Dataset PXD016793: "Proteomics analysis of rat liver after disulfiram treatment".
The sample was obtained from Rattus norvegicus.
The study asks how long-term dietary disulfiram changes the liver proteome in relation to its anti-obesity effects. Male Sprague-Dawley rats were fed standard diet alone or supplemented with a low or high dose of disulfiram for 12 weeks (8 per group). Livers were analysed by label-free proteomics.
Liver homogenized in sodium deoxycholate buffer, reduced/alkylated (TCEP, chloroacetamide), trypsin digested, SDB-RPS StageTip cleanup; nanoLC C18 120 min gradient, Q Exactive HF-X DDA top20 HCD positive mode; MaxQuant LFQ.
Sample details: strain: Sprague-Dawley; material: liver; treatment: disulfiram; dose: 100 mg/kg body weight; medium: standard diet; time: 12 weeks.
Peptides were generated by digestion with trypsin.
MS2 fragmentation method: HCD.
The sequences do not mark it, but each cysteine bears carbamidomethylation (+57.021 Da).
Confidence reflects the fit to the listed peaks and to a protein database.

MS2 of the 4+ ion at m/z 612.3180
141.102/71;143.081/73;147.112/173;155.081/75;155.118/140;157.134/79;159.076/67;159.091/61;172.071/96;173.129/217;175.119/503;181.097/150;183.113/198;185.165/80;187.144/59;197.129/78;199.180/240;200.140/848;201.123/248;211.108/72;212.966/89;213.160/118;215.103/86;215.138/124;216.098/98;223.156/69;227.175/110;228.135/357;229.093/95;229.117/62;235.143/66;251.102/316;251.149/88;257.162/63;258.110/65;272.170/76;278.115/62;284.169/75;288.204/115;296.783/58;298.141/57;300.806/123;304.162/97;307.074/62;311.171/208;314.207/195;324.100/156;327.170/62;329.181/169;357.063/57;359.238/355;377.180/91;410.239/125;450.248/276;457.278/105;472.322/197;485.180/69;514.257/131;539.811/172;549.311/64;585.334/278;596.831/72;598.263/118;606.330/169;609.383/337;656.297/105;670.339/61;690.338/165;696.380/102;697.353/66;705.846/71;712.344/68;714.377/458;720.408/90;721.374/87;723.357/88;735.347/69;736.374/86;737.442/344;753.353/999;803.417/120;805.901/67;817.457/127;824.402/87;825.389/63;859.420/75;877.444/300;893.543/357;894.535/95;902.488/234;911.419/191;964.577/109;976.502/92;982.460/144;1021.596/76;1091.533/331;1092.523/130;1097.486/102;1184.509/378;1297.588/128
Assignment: KSQIQEYVDYNGGAGVQHIALR (99%)
Elemental formula: C107H168N32O34
Theoretical neutral mass: 2445.2401 Da
Intensity explained: 37%
Bonds covered: 17 of 21
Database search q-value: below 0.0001
Protein's organism: Rattus norvegicus
Ion assignments:
175.119 y1
714.377 b6
228.135 int AGV
893.543 y8
359.238 y3
737.442 y6
609.383 y5
1091.533 b9
877.444 b7
585.334 b5
450.248 int QHIA
311.171 int SQI-H2O
472.322 y4
539.811 y11^2+
329.181 int SQI
410.239 y7-NH3^2+
288.204 y2
964.577 y9
457.278 b4
229.093 int NGG
976.502 b8
720.408 y6-NH3
1021.596 y10
284.169 b5-H2O^2+
859.420 b7-H2O
596.831 y12^2+
697.353 b6-NH3
327.170 b3-NH3